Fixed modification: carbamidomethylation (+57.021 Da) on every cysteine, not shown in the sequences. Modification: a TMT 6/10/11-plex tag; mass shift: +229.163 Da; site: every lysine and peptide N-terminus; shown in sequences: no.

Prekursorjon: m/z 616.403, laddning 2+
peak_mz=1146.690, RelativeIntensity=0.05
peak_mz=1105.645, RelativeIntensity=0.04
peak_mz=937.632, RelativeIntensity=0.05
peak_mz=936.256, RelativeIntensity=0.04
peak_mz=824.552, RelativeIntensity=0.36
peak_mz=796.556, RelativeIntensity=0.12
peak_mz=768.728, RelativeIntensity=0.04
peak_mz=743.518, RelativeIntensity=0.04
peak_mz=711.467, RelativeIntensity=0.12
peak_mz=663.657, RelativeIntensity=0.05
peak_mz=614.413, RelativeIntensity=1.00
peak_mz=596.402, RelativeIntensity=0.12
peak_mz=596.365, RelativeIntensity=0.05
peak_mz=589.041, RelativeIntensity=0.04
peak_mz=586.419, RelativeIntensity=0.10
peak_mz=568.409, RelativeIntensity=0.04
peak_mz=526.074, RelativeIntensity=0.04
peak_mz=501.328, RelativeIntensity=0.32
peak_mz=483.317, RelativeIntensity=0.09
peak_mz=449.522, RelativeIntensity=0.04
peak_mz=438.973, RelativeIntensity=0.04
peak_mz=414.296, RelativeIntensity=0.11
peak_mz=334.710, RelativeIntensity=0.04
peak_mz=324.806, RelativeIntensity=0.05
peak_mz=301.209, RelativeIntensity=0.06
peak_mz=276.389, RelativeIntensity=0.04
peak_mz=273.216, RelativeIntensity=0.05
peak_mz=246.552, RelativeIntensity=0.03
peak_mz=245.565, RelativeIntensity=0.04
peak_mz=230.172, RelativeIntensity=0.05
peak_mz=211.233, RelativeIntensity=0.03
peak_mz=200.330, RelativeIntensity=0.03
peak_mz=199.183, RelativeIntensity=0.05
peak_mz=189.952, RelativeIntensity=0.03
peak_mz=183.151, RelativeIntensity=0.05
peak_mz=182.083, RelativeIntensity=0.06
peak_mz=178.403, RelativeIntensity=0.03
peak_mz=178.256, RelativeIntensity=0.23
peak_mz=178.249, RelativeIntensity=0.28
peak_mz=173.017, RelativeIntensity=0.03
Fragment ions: 614.413 b4+, 824.552 b6+, 501.328 b3+, 796.556 a6+, 596.402 b4-H2O+, 711.467 b5+, 414.296 b2+, 586.419 a4+, 483.317 b3-H2O+, 182.083 y1+, 301.209 b1+, 230.172 whole tag, 937.632 b7+, 273.216 a1+
Rank 1: ALSLPILLY
Posterior probability: 99%
Runners-up: nothing close
Calculated mass: 1230.7791 Da | Explained intensity: 63% | Cleavages seen: 8 of 8 | Protein: Transcriptional regulator, LysR family (Dhaf_4911, B8G0G9) | Position in protein: 189-197 | Observed mass: 1230.791 Da | Cleavage: one end was not made by the enzyme

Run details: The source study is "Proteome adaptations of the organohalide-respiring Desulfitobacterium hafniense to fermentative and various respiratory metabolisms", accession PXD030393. Sample species: Desulfitobacterium hafniense DCB-2. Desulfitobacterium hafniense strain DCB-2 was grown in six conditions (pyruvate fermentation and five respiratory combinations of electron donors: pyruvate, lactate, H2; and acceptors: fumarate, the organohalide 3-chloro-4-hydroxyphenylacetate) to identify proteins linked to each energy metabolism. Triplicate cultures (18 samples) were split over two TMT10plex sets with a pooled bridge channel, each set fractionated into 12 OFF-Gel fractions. The sample: strain: DCB-2; material: cells; extract: OFF-Gel peptide fraction; fraction: 06. Proteins were proteolysed with trypsin. Recorded with HCD fragmentation (instrument: Orbitrap Fusion Lumos).